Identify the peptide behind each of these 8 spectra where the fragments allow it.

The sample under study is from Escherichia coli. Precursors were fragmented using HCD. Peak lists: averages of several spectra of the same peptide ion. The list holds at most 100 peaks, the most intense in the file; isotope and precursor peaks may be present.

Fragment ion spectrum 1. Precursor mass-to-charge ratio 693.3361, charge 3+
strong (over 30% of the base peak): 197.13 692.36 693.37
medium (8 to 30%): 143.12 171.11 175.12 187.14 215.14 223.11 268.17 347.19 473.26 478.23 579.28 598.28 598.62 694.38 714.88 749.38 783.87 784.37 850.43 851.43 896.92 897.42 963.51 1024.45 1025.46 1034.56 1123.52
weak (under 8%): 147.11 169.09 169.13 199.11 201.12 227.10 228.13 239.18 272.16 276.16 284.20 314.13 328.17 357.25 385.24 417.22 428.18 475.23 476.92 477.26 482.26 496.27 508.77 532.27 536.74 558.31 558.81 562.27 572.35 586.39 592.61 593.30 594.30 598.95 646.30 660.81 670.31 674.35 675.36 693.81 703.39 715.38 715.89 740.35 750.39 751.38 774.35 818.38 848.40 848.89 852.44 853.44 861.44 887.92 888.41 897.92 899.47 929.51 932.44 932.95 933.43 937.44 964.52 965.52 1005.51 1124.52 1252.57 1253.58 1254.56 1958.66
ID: LTAPESNLEVSYQNYHRG (99%)
PTMs: none
Order not shown by the fragments: L1-T2, N7-L8, Y15-G18
Peak labels:
a2	187.14
b2-H2O	197.13
b2	215.14
b3-H2O	268.17
internal-PES	314.13
internal-PESN	428.18
internal-VSYQ	478.23
y4	532.27
y9^2	562.27
y15^3	598.28
y15^3 iso1	598.62
y15^3 iso2	598.95
y5	646.30
internal-PESNLE	670.31
y12^2	740.35
y6	774.35
y13^2	783.87
y13^2 iso1	784.37
y14^2	848.40
y14^2 iso1	848.89
y15-H2O^2	887.92
y15-NH3^2	888.41
y15^2	896.92
y15^2 iso1	897.42
y15^2 iso2	897.92
y16^2	932.44
y16^2 iso1	932.95
y7	937.44
y8	1024.45
y8 iso1	1025.46
y9	1123.52
y9 iso1	1124.52
y10	1252.57
y10 iso1	1253.58

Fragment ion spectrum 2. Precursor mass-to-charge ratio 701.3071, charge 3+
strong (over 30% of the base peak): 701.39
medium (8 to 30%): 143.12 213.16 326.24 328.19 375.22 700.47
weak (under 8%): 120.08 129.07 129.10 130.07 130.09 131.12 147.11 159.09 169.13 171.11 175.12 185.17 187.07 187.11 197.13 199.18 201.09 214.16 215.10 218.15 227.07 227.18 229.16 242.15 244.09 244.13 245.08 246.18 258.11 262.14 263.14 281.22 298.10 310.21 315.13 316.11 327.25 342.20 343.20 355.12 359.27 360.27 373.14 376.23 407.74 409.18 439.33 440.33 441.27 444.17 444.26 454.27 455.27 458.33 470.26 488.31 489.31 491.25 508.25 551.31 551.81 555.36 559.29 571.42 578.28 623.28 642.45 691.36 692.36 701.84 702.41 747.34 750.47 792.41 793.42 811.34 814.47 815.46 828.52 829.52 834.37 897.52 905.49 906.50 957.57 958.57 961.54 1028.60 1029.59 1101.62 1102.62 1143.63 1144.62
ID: LQGQTFNWNDSGMDVSM(+15.99)R (90%)
PTMs: oxidation on M17
Order not shown by the fragments: L1-Q2, G3-S11, G12-M13, S16-M17
Peak labels:
imm(F)	120.08
imm(W)	159.09
y1	175.12
b2	242.15
y3	409.18
y4-CH4SO	444.26
y4	508.25
y5-CH4SO	559.29
y5	623.28
y7-CH4SO	747.34
y7	811.34
y8-CH4SO	834.37

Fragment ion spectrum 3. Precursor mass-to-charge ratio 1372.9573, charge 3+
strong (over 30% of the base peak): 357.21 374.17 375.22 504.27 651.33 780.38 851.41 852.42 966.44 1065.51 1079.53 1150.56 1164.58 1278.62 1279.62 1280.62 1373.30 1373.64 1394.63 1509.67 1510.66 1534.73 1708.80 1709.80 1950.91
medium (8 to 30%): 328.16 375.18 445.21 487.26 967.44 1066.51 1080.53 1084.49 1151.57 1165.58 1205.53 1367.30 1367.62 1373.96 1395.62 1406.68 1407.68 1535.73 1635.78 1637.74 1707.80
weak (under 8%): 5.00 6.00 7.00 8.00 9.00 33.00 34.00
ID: LMEIAQQQHAQQQTAGADASAN(+0.98)N(+0.98)AKDDDVVDAEFEEVK (99%)
PTMs: deamidation on N22 and deamidation on N23
Order not shown by the fragments: L1-E3, A5-H9, A15-D18, A19-N23, E36-K38
Peak labels:
internal-AQQ	328.16
y3-H2O	357.21
b3	374.17
b3 iso1	375.18
y3	375.22
internal-MEIA	445.21
b4	487.26
y4	504.27
y5	651.33
y6	780.38
y7	851.41
y7 iso1	852.42
y8	966.44
y8 iso1	967.44
y9	1065.51
y9 iso1	1066.51
b9	1079.53
b9 iso1	1080.53
y20^2	1084.49
b10	1150.56
b10 iso1	1151.57
y10	1164.58
y10 iso1	1165.58
b11	1278.62
y11	1279.62
y11 iso1	1280.62
p-NH3^3	1367.30
p-NH3^3 iso1	1367.62
y12	1394.63
y12 iso1	1395.62
b12	1406.68
b12 iso1	1407.68
y13	1509.67
y13 iso1	1510.66
b13	1534.73
b13 iso1	1535.73
b14	1635.78
y14	1637.74
y15	1708.80
y15 iso1	1709.80

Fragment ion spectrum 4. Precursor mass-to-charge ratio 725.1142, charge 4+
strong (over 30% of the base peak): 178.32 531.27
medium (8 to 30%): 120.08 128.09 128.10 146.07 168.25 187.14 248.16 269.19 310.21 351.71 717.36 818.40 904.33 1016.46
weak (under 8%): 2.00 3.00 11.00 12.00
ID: LTITPETINHALQSQDM(+15.99)VATWPADTK (60%)
Peak labels:
a2	187.14
y2	248.16
b3-H2O	310.21
y5	531.27
y6	717.36
y7	818.40

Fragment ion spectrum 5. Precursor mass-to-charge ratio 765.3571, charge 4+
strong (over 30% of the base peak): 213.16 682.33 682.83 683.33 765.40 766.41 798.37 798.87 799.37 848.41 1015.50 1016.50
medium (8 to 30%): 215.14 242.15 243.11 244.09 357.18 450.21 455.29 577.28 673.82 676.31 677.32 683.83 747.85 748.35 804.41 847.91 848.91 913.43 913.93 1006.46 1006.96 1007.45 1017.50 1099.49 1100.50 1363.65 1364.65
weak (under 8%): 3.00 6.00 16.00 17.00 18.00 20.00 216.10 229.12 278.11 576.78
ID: LVIEN(+0.98)YQGEGEMVTMPNHPNKPEMGSR (99%)
PTMs: deamidation on N5
Order not shown by the fragments: L1-V2, I3-E4, N5-Q7, G8-E9, G10-E11, P16-N17, P19-N20, P22-E23, M24-R27
Peak labels:
b2	213.16
internal-GEG	244.09
y4	450.21
b4	455.29
y10^2	576.78
y10^2 iso1	577.28
y12-NH3^2	673.82
y6	676.31
y6 iso1	677.32
y12^2	682.33
y12^2 iso1	682.83
y12^2 iso2	683.33
y12^2 iso3	683.83
y13^2	747.85
y13^2 iso1	748.35
y14^2	798.37
y14^2 iso1	798.87
y14^2 iso2	799.37
y7	804.41
y15^2	847.91
y15^2 iso1	848.41
y15^2 iso2	848.91
y16^2	913.43
y16^2 iso1	913.93
y18^2	1006.46
y18^2 iso1	1006.96
y18^2 iso2	1007.45
y9	1015.50
y9 iso1	1016.50
y9 iso2	1017.50
y20^2	1099.49
y12	1363.65
y12 iso1	1364.65

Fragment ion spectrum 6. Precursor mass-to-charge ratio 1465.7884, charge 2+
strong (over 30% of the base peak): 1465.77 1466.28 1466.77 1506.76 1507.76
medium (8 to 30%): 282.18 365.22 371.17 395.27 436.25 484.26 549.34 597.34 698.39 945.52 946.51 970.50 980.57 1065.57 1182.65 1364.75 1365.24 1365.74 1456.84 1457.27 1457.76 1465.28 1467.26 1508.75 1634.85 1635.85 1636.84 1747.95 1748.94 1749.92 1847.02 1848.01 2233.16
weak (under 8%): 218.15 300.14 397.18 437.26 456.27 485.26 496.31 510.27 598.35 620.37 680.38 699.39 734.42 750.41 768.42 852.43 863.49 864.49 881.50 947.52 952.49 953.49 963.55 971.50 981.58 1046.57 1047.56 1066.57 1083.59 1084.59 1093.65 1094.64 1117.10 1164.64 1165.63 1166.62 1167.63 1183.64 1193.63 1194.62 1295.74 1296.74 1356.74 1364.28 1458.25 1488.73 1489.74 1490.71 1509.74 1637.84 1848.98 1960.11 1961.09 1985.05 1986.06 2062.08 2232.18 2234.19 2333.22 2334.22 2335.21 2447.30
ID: MAPALLTGNTIVIKPSEFTPN(+0.98)NAIAFAK (98%)
PTMs: deamidation on N21
Order not shown by the fragments: M1-A2, G8-N9, P15-E17, F18-T19, P20-N21, A27-K28
Peak labels:
y2	218.15
internal-PAL	282.18
b3	300.14
y3	365.22
b4	371.17
internal-PALL	395.27
y4	436.25
y4 iso1	437.26
a5	456.27
b5	484.26
b5 iso1	485.26
internal-PALLT	496.31
y5	549.34
b6	597.34
b6 iso1	598.35
y6	620.37
b7-H2O	680.38
b7	698.39
b7 iso1	699.39
y7	734.42
b9-NH3	852.43
b10-H2O	952.49
b10-H2O iso1	953.49
b10	970.50
b10 iso1	971.50
b11-H2O	1065.57
b11-H2O iso1	1066.57
b11	1083.59
b11 iso1	1084.59
y21^2	1117.10
b12-H2O	1164.64
b12-NH3	1165.63
b12-NH3 iso1	1166.62
y22^2	1167.63
b12	1182.65
b12 iso1	1183.64
y11	1194.62
b13	1295.74
b13 iso1	1296.74
y26^2	1364.75
y26^2 iso1	1365.24
y26^2 iso2	1365.74
p-NH3^2	1457.27
p-NH3^2 iso1	1457.76
p-NH3^2 iso2	1458.25
p^2	1465.77
p^2 iso1	1466.28
p^2 iso2	1466.77
p^2 iso3	1467.26
y14-H2O	1489.74
y14-NH3	1490.71
y14	1507.76
y14 iso1	1508.75
y14 iso2	1509.74
y15	1635.85
y15 iso1	1636.84
y15 iso2	1637.84
y16	1748.94
y16 iso1	1749.92
y17	1848.01
y17 iso1	1848.98
y18	1961.09
b19	1985.05
b19 iso1	1986.06
y19	2062.08
y21	2233.16
y21 iso1	2234.19
y22	2334.22
y22 iso1	2335.21
y23	2447.30

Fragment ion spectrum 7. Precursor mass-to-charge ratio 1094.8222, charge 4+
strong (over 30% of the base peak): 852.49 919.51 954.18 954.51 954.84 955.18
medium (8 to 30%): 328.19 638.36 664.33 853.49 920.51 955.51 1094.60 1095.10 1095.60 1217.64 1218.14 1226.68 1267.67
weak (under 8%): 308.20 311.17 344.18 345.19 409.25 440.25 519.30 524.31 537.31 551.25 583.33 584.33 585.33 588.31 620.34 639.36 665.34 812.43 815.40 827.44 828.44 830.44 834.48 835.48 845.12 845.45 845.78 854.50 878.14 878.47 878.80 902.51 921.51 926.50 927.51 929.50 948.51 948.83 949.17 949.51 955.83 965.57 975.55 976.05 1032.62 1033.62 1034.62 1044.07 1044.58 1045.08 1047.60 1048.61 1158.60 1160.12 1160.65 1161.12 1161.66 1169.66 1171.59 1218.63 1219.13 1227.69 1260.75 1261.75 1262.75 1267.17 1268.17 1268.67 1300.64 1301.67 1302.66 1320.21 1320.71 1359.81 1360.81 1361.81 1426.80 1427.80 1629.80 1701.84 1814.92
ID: M(+15.99)KVEALAN(+0.98)FPIERDLVVDMTHFIESLEAIKPYIIGNSR (90%)
PTMs: oxidation on M1 and deamidation on N8
Order not shown by the fragments: M1-R13, D14-L15, M19-T20, F22-I29, P31-R38
Peak labels:
internal-DLV	328.19
b4-CH4SO	440.25
y9^2	524.31
y22^3	845.12
y22^3 iso1	845.45
y22^3 iso2	845.78
y23^3	878.14
y23^3 iso1	878.47
y23^3 iso2	878.80
y8	919.51
y8 iso1	920.51
y8 iso2	921.51
y25^3	954.18
y25^3 iso1	954.51
y25^3 iso2	954.84
y25^3 iso3	955.18
y17^2	975.55
y17^2 iso1	976.05
y18^2	1044.07
y18^2 iso1	1044.58
y18^2 iso2	1045.08
y9	1047.60
y9 iso1	1048.61
y20^2	1160.12
y20^2 iso1	1160.65
y21^2	1217.64
y21^2 iso1	1218.14
y21^2 iso2	1218.63
y21^2 iso3	1219.13
y22^2	1267.17
y22^2 iso1	1267.67
y22^2 iso2	1268.17
y22^2 iso3	1268.67

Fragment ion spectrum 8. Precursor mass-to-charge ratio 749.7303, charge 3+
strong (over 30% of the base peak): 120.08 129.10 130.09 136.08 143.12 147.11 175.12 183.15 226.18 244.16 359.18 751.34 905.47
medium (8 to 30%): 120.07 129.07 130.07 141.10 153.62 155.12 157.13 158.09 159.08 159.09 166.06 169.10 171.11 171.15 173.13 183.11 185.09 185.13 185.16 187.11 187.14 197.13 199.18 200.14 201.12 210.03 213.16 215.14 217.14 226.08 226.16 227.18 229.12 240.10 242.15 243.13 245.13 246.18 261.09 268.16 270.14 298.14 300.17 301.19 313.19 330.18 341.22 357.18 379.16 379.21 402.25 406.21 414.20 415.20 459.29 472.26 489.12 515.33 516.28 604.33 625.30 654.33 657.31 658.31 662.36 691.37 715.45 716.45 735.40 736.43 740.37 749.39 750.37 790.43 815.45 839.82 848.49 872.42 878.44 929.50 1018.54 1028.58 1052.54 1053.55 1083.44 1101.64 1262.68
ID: MLNLEGVDIPLGM(+15.99)ISQYLPK (99%)
PTMs: oxidation on M13
Order not shown by the fragments: M1-L2, E5-D8, P10-L11, G12-M13, S15-L18
Peak labels:
y1-H2O	129.10
y1-NH3	130.09
imm(Y)	136.08
y1	147.11
a2	217.14
y2-H2O	226.16
y2	244.16
b2	245.13
internal-PLG	268.16
internal-LNL	341.22
internal-NLE	357.18
b3	359.18
internal-SQY	379.16
internal-NLEG	414.20
internal-PLGM(+15.99)	415.20
b4	472.26
y6	735.40
b7-NH3	740.37
y7	848.49
b8	872.42
y9	1052.54
y9 iso1	1053.55
y10-CH4SO	1101.64
y11	1262.68